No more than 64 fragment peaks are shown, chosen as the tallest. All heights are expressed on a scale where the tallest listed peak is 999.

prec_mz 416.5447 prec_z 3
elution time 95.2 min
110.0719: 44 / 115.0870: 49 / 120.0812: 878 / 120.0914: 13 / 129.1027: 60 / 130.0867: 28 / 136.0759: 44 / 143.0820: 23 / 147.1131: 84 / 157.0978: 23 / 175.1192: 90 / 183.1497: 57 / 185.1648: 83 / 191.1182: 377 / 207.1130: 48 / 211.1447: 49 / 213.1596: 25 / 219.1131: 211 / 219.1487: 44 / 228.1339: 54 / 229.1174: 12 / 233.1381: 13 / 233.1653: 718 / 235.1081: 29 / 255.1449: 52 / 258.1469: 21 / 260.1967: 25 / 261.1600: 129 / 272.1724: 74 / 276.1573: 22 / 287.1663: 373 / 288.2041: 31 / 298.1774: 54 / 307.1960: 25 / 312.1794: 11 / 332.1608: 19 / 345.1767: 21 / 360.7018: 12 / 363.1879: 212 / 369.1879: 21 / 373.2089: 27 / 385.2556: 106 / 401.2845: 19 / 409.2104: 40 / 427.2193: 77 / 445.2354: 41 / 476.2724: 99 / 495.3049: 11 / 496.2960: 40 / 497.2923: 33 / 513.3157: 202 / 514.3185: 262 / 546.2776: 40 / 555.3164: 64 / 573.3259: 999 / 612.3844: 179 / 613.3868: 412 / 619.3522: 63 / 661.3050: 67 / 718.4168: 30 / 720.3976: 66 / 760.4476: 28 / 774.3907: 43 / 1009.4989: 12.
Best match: AAPSFLN[+0.9840]SFHR
Reliability: about even, 45%
Other candidates: something unlisted - about even, 55%
Neutral mass: 1246.612 Da
Marked peaks:
110.0719  H immonium
115.0870  a2
120.0812  F immonium
143.0820  b2
175.1192  y1
312.1794  y2
369.1879  y9+++
546.2776  y4
661.3050  y5
774.3907  y6

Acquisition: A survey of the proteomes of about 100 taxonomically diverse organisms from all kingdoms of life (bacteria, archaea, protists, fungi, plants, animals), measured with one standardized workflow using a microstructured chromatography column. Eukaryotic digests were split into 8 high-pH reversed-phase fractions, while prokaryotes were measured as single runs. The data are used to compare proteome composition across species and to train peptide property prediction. Experimental condition: organism: Gallus gallus; fraction: high-pH fraction 7. Peptides were generated by digestion with trypsin. Acquisition details: instrument Q Exactive, fragmentation HCD.